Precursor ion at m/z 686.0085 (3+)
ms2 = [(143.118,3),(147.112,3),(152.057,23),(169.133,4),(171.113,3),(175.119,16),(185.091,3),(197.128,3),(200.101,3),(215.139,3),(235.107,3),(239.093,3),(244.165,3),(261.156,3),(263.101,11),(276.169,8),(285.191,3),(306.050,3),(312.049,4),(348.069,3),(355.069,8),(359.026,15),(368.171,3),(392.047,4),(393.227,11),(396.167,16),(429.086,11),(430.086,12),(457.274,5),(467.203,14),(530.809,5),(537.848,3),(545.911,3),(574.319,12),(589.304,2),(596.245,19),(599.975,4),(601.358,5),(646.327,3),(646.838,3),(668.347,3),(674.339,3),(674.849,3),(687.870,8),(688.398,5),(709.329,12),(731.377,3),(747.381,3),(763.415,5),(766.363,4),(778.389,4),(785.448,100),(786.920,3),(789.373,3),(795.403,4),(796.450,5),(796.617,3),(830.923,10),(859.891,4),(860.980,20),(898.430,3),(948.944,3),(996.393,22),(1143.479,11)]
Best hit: (-17.03)-QFHAELGDDFKPSALLER - 0.99
Mods: cyclisation to pyroglutamate on the N-terminus; Monoisotopic mass: 2055.0062 Da; Precursor error: -1.2 ppm; Explained intensity: 59%; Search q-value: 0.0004; Protein match: Multifunctional fatty acid oxidation complex subunit alpha FadJ (fadJ, A0A0H3CEI3); Precursor neutral mass: 2055.004 Da; Order not shown by the fragments: Q1-F2, A14-E17
Ions assigned: 175.119 [y1] | 601.358 [y5] | 688.398 [y6] | 785.448 [y7] | 393.227 [y7++] | 457.274 [y8++] | 530.809 [y9++] | 674.339 [y12++] | 795.403 [y14++] | 830.923 [y15++] | 599.975 [y16+++] | 396.167 [b3] | 467.203 [b4] | 596.245 [b5] | 709.329 [b6] | 766.363 [b7] | 996.393 [b9] | 1143.479 [b10] | 368.171 [a3] | 143.118 [int(LG-CO)] | 171.113 [int(LG)] | 185.091 [int(PS)] | 235.107 [int(DF-CO)] | 263.101 [int(DF)] | 276.169 [int(FK)]

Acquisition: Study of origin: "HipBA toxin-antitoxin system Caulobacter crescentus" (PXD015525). The sample was obtained from Caulobacter vibrioides NA1000. Sample conditions: strain: NA1000; material: cells; genotype: wild type; time: exponential phase; medium: PYE; extract: SCX fraction, IMAC phosphopeptide enrichment. Cleavage enzyme: trypsin. Fragmentation: HCD; instrument: Q Exactive.